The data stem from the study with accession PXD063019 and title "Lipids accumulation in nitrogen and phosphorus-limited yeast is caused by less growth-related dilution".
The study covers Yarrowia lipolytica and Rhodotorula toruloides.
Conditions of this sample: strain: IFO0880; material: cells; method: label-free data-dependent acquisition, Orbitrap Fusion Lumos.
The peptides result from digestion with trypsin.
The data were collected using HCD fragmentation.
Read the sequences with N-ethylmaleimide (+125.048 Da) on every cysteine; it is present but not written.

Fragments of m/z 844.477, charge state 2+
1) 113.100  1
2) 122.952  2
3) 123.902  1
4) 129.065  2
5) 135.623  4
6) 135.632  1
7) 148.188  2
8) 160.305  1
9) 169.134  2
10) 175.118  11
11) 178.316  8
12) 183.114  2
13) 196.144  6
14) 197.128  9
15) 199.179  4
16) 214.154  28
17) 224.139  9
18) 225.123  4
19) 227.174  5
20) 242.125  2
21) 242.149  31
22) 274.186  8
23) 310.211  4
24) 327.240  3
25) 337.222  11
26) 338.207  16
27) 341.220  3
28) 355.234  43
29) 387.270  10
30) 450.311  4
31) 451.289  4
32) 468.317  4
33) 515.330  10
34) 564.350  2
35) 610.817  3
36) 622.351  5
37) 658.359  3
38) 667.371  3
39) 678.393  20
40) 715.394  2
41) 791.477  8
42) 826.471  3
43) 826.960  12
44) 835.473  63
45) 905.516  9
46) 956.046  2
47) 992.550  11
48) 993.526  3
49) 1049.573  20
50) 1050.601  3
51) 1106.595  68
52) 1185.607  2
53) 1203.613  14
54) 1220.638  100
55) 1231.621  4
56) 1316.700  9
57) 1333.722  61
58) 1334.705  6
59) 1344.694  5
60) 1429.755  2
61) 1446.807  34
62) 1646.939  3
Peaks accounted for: 175.118 = y1, 274.186 = y2, 387.270 = y3, 515.330 = y4, 678.393 = y5, 791.477 = y6, 905.516 = y7, 992.550 = y8, 1049.573 = y9, 1106.595 = y10, 1220.638 = y11, 610.817 = y11(2+), 1333.722 = y12, 667.371 = y12(2+), 1446.807 = y13, 242.149 = b2, 355.234 = b3, 468.317 = b4, 1203.613 = y11-NH3, 1316.700 = y12-NH3, 658.359 = y12-H2O(2+), 715.394 = y13-NH3(2+), 224.139 = b2-H2O, 225.123 = b2-NH3, 337.222 = b3-H2O, 338.207 = b3-NH3, 450.311 = b4-H2O, 451.289 = b4-NH3, 564.350 = b5-H2O, 622.351 = b6-NH3, 993.526 = b10-NH3, 214.154 = a2, 327.240 = a3, 835.473 = p-H2O(2+), 199.179 = int(LL-CO), 227.174 = int(LL), 341.220 = int(LLN)
Matches: {"QLLLNGGSNLYQIVR": "likely", "QLLLNGGSNLYQLVR": "unlikely"}
I/L variants: identical fragment masses.
Neutral mass: 1686.939 Da